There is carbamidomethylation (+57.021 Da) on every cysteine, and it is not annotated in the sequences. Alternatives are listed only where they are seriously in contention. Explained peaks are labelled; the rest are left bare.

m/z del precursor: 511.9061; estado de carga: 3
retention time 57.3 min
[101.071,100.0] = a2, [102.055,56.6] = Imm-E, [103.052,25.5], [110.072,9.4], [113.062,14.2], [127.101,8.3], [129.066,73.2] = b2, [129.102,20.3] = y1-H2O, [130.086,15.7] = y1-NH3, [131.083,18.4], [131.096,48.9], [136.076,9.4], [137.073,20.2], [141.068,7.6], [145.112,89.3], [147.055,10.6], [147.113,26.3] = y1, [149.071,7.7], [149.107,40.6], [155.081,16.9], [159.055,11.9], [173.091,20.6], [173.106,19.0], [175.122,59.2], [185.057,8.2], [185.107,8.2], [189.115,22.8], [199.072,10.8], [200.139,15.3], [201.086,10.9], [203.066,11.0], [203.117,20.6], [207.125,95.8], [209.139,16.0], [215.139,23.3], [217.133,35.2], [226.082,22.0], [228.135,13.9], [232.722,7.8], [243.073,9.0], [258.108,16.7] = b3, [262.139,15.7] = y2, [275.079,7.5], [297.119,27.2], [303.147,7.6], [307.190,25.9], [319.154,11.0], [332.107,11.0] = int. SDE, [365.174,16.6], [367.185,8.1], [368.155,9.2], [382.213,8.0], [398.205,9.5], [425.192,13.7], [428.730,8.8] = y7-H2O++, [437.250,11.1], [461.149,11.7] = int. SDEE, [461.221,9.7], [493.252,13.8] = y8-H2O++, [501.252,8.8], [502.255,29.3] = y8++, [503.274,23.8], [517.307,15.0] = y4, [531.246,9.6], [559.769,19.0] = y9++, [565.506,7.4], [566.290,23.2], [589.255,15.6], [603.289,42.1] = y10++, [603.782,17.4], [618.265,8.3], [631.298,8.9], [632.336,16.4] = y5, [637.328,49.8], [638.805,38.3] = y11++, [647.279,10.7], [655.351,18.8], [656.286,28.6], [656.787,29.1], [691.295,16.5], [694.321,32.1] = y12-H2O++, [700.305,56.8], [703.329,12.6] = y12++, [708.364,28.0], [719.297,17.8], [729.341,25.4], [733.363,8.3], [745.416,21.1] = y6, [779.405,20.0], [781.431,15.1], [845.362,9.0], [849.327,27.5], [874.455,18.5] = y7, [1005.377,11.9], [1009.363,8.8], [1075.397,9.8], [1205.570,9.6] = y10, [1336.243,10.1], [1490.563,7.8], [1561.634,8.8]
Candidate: GAEASDEEIDRVDK (prob. 99%)
PTMs: none
Molecular formula: C61H100N18O28
Calculated mass: 1532.6954 Da
Precursor error: +0.7 ppm
Share of listed intensity explained: 30%
Bonds covered: 11 of 13
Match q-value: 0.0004
Organism: Physcomitrium patens
Precursor neutral mass: 1532.696 Da
Residues whose order the peaks leave open: G1-A2, R11-V12

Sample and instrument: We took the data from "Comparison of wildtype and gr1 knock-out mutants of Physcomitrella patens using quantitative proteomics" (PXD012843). Species sampled: Physcomitrium patens. Sample conditions: material: protonema; treatment: low light; mixed genotypes: wild type background (plastid roGFP2 sensor line) and gr1 knockout. Peptides were produced with trypsin as the protease. The instrument in this experiment was Q Exactive; ions were fragmented by HCD.